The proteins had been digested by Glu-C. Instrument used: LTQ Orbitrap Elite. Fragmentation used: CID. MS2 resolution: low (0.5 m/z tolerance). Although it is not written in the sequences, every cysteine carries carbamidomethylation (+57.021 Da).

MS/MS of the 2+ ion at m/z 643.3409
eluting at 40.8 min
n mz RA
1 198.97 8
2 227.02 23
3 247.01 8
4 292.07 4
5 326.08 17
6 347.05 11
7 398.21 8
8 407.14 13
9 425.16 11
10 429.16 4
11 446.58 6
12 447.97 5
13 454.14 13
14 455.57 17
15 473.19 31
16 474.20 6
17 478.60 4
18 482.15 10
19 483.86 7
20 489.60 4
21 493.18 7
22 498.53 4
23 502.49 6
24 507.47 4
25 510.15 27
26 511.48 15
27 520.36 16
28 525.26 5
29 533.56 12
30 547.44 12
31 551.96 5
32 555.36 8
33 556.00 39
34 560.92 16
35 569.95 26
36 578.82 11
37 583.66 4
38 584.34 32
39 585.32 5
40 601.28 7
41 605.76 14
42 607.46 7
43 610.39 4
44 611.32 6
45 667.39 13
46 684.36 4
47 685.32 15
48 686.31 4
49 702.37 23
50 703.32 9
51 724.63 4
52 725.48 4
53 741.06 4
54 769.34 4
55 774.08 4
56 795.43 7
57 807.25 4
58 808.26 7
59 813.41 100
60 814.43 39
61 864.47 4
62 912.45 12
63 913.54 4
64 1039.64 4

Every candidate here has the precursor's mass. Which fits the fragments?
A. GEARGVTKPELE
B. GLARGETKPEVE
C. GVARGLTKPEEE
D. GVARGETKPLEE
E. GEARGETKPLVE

GLARGETKPEVE, candidate B. b and y ions that find a matching peak: 1 for A, 13 for B, 1 for C, 1 for D and 6 for E.

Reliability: almost certain
Peak annotations:
b8	813.41
b8 isotope	814.43
b6	584.34
y4	473.19
b11++	569.95
y6	702.37
b10++	520.36
b7	685.32
y11-H2O++	605.76
b7-H2O	667.39
b8++ or y7-H2O++	407.14
y6 isotope	703.32
b4	398.21
y2	247.01
b8-H2O	795.43
y5	601.28
y4 isotope	474.20
b6 isotope	585.32
y6-H2O	684.36
b10	1039.64
b7 isotope	686.31